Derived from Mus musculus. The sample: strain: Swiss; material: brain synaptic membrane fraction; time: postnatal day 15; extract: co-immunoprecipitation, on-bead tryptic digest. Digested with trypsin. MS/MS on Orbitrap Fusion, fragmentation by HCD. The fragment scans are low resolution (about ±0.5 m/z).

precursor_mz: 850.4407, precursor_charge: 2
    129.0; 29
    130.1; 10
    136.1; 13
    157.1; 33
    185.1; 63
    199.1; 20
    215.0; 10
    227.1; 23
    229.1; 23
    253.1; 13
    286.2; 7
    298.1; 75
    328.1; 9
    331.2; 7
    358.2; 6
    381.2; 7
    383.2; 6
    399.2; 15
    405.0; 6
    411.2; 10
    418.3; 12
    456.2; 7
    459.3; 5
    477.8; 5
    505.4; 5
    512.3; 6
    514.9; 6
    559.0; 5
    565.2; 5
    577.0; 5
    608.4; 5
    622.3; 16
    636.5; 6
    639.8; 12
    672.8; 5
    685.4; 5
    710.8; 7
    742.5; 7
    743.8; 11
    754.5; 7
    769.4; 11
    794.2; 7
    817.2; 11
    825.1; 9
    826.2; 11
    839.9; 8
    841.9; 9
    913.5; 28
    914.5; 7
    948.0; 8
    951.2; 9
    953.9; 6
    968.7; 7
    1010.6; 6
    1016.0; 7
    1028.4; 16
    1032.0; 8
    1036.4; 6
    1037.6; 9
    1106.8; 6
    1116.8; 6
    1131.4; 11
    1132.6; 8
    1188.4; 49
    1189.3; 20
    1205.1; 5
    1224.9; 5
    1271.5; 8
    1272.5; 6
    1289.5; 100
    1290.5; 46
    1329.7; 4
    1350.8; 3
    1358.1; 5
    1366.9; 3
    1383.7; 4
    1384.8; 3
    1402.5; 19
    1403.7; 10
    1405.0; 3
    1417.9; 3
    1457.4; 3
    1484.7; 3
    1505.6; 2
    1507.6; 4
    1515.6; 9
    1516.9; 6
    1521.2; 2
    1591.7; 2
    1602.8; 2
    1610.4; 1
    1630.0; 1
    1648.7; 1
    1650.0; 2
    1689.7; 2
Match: AILITGCDSGFGFSLAK, 0.99
Monoisotopic mass: 1698.8651 Da
Precursor mass error: +1.0 ppm
Explained intensity: 58%
Cleavages seen: 13 of 16
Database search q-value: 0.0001
Source protein: D-beta-hydroxybutyrate dehydrogenase, mitochondrial (Bdh1, Q80XN0)
Organism: Mus musculus
Stretches of unproven order: A1-I2, L15-K17
Ion assignments:
* 1289.5 = y13
* 298.1 = b3
* 185.1 = b2
* 1188.4 = y12
* 1290.5 = y13 isotope
* 157.1 = a2
* 129.0 = y1-H2O
* 913.5 = y9
* 1189.3 = y12 isotope
* 1402.5 = y14
* 622.3 = y6
* 1028.4 = y10
* 418.3 = y4
* 769.4 = y7
* 826.2 = y8
* 1131.4 = y11
* 411.2 = b4
* 1403.7 = y14 isotope
* 1515.6 = y15
* 1271.5 = y13-H2O
* 1132.6 = y11 isotope
* 914.5 = y9 isotope
* 331.2 = y3
* 383.2 = a4
* 514.9 = y10^2+
* 512.3 = b5
* 565.2 = y5